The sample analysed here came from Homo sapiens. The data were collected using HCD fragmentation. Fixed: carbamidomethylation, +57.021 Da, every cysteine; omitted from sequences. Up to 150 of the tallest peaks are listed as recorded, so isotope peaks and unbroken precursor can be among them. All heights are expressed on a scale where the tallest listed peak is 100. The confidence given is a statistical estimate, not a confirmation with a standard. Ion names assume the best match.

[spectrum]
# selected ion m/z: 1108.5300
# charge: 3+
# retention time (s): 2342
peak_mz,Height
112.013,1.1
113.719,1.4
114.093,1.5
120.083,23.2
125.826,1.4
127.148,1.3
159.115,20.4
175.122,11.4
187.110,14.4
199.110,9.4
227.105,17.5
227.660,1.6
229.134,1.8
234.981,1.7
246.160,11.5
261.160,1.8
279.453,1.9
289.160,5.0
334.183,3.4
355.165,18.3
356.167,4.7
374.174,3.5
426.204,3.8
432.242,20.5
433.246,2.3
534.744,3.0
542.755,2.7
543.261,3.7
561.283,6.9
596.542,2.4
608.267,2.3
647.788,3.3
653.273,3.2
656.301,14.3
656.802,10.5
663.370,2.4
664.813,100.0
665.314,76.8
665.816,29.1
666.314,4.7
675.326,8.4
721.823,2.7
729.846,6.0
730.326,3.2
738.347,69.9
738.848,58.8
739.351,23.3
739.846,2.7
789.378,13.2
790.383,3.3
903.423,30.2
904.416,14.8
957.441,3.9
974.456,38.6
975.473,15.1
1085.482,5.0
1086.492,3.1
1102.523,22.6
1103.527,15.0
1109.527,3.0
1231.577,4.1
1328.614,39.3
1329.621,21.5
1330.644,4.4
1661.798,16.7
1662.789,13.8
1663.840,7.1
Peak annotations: 175.122: y(1) +R, 246.160: y(2) +A, 432.242: y(3) +W, 561.283: y(4) +E, 675.326: y(5) +N, 789.378: y(6) +N, 903.423: y(7) +N, 974.456: y(8) +A, 1102.523: y(9) +Q, 1231.577: y(10) +E, 1328.614: y(11) +P, 664.813: y(11)^2+, 738.347: y(12)^2+ +F, 1661.798: y(14) +SV, 229.134: y(2)-NH3, 957.441: y(8)-NH3, 1085.482: y(9)-NH3, 542.755: y(9)-H2O^2+, 656.301: y(11)-NH3^2+, 729.846: y(12)-NH3^2+, 1330.644: b(11)-H2O, 159.115: internal-VS-CO, 187.110: internal-VS, 199.110: internal-PE-CO, 227.105: internal-PE, 334.183: internal-SVF, 355.165: internal-PEQ, 356.167: internal-FPE-H2O, 374.174: internal-FPE, 426.204: internal-PEQA, 120.083: immonium F, 433.246: y(3) M+1, 656.802: y(11)-NH3^2+ M+1, 665.314: y(11)^2+ M+1, 665.816: y(11)^2+ M+2, 666.314: y(11)^2+ M+3, 738.848: y(12)^2+ M+1, 739.351: y(12)^2+ M+2, 739.846: y(12)^2+ M+3, 790.383: y(6) M+1, 1086.492: y(9)-NH3 M+1, 1103.527: y(9) M+1, 1329.621: y(11) M+1, 1662.789: y(14) M+1
Top hit: HYSLYDQAEKLVSKSVFPEQANNNEWAR 90%
Modified residues: none
Chemical formula: C148H219N41O47
Mass error: -9.8 ppm
Bond coverage: 13 of 27
Protein match: 26S proteasome non-ATPase regulatory subunit 3 (PSMD3, O43242)
Observed mass: 3322.568 Da
Order not fixed by the main ion series: H1-K14, S15-V16